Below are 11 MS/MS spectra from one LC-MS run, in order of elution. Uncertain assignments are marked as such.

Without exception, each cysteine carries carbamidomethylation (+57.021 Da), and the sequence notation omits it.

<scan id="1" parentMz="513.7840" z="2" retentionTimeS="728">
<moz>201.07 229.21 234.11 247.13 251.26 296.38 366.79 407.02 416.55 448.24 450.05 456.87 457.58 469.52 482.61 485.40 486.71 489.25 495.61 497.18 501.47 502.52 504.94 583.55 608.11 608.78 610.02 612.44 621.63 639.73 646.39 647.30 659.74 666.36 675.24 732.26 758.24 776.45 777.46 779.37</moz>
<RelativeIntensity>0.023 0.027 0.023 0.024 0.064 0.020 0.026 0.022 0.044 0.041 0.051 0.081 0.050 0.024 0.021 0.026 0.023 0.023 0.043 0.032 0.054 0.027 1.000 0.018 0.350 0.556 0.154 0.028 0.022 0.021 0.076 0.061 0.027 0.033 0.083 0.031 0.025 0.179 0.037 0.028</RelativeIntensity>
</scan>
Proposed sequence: IHTTAENLK 40%
Peak labels: y6 675.24 | y7 776.45 | b2 251.26 | y4-H2O 485.40 | precursor-H2O++ 504.94 | y7 isotope 777.46

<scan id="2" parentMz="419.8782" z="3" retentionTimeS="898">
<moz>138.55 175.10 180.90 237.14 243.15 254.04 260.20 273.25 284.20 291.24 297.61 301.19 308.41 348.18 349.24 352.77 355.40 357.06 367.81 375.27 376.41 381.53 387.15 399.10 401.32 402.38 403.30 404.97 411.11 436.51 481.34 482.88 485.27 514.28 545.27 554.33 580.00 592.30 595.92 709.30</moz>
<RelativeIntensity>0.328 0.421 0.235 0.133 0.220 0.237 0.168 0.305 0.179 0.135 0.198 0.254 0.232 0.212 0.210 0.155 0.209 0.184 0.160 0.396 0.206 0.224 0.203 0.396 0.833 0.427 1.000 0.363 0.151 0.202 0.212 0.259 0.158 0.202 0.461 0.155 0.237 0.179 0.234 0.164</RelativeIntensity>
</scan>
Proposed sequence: not identified

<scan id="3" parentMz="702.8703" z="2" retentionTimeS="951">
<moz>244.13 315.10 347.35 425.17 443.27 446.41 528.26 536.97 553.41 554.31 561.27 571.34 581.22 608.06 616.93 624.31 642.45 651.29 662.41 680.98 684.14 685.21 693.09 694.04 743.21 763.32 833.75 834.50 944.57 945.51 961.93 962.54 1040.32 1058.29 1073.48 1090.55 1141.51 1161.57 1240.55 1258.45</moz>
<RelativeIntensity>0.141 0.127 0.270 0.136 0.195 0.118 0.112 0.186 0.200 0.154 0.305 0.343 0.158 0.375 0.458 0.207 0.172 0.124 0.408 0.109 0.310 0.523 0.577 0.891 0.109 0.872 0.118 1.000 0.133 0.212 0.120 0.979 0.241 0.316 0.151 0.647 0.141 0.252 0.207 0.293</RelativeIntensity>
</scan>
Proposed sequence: QWPATFIDWLK 40%
Peak labels: y3 446.41 | y4 561.27 | y9 1090.55 | b2 315.10 | b10 1258.45 | y9-NH3 1073.48 | y9-H2O++ 536.97 | b10-H2O 1240.55 | precursor-H2O++ 694.04

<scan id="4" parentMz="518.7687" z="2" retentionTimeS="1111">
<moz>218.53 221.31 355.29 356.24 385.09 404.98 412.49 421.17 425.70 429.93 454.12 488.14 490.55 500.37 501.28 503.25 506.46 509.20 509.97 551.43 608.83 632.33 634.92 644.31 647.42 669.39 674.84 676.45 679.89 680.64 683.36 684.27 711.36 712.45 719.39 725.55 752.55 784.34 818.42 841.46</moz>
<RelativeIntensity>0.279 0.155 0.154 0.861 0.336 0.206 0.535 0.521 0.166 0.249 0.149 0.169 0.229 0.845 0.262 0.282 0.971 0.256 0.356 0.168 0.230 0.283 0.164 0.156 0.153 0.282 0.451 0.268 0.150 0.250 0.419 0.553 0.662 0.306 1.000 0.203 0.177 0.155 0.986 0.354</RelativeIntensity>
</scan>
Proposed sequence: FAVSTTPDAK 75%
Peak labels: y6 632.33 | y7 719.39 | y8 818.42 | b4 404.98 | b5 506.46 | b5-H2O 488.14 | precursor-H2O++ 509.97

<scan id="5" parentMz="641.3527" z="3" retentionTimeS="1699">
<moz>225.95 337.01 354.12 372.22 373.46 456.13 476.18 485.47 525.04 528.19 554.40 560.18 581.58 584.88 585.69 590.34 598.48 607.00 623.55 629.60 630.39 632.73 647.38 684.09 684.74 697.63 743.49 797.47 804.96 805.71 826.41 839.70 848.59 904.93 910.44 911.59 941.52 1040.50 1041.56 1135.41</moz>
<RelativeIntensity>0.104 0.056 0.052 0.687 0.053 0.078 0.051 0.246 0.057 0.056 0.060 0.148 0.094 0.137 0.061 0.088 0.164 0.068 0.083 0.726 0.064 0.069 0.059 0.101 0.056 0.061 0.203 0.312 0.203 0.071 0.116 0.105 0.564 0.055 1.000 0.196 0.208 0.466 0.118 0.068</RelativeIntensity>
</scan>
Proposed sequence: NVNIATIEDPVERNLPK 40%
Peak labels: y14++ 797.47 | y16++ 904.93 | b15++ 839.70

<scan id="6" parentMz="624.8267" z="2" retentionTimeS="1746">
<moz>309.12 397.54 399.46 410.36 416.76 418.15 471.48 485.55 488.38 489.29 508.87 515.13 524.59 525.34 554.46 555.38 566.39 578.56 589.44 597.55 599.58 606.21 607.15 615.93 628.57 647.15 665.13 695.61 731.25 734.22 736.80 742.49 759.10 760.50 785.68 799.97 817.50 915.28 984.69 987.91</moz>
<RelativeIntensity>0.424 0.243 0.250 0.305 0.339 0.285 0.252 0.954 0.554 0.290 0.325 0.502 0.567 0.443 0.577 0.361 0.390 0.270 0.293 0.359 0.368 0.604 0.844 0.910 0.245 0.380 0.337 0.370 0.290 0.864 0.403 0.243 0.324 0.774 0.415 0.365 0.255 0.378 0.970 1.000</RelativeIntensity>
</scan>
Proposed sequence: unassigned

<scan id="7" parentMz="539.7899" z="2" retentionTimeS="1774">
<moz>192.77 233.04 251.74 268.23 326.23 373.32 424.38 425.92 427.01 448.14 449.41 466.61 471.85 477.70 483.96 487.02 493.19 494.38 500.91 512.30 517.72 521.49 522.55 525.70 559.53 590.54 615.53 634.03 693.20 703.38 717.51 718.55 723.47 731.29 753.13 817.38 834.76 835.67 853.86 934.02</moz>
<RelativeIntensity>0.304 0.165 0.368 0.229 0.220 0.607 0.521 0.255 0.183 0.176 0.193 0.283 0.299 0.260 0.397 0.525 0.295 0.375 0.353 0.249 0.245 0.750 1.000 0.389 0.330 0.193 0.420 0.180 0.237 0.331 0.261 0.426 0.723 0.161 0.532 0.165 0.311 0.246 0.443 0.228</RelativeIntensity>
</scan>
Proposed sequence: no reliable match

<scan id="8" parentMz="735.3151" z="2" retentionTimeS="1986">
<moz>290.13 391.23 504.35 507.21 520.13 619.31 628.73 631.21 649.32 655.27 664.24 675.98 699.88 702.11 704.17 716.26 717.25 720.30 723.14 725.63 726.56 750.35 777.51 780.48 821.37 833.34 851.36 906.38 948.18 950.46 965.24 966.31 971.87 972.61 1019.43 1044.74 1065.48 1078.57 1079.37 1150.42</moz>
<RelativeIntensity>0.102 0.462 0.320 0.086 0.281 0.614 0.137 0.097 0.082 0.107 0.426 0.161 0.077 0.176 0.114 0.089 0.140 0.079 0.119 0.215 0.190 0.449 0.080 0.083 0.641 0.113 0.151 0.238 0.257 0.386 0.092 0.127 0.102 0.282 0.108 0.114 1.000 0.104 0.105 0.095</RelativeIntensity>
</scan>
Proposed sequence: no confident match

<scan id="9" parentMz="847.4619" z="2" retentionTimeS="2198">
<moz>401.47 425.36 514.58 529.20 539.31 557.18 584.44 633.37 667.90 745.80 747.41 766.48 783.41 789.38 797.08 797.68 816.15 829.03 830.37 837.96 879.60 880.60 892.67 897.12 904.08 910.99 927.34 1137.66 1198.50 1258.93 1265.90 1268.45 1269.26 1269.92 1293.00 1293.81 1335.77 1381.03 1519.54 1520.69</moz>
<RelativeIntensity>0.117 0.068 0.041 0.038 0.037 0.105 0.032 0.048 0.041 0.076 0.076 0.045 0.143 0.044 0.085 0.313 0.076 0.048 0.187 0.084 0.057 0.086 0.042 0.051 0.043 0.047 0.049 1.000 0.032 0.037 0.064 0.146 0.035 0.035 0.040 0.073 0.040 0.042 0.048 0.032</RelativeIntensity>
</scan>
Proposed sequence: no peptide assigned

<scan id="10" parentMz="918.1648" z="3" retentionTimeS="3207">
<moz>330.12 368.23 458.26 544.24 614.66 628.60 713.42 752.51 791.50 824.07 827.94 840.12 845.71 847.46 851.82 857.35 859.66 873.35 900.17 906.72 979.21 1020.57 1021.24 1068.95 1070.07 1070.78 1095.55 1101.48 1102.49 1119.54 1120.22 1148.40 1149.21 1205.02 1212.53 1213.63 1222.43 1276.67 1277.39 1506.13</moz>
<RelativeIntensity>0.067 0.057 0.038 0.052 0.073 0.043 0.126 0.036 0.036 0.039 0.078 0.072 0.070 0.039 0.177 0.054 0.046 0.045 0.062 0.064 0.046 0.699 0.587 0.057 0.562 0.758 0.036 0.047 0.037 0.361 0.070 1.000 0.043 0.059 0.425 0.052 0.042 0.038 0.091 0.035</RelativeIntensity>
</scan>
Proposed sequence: AEEQGVVPVVVSGDRDLLQLASETLK 90%
Peak labels: y16++ 873.35 | y19++ 1020.57 | y20++ 1070.07 | y21++ 1119.54 | y22++ 1148.40 | y23++ 1212.53 | y24++ 1276.67 | y24+++ 851.82 | b3 330.12 | b4 458.26 | b7 713.42

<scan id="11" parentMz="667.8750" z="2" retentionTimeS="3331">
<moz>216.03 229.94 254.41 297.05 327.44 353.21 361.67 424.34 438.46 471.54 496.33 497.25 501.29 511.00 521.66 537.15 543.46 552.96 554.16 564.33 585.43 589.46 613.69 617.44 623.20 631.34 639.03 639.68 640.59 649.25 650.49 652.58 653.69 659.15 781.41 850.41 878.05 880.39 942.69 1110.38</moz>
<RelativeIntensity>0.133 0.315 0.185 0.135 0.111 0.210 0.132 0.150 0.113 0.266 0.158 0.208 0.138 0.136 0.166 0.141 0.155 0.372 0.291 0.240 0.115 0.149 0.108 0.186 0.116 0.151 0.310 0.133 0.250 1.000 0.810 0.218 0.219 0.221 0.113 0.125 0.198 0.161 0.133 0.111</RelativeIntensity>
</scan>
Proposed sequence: no peptide assigned

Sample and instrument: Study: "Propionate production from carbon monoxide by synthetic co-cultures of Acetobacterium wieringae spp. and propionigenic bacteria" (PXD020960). Organisms in this study: Acetobacterium wieringae and Anaerotignum neopropionicum DSM 3847. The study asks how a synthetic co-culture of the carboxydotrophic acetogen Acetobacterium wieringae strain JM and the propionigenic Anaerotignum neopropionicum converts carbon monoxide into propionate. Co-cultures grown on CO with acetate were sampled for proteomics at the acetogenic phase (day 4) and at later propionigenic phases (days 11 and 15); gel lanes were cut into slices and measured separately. Sample details: strain: Acetobacterium wieringae strain JM + Anaerotignum neopropionicum DSM 3847; material: cell pellet; treatment: carbon monoxide with 20 mM acetate; medium: basal medium with 1 mM formate, 0.1 g/L yeast extract, 20 mM acetate, CO/N2/CO2 (50:30:20) headspace; time: day 15; extract: SDS lysate, in-gel trypsin digest; fraction: gel slice 1. The sample was digested using trypsin. Spectra were acquired by CID fragmentation; the instrument was LTQ Orbitrap. Fragment m/z values are accurate only to about 0.5.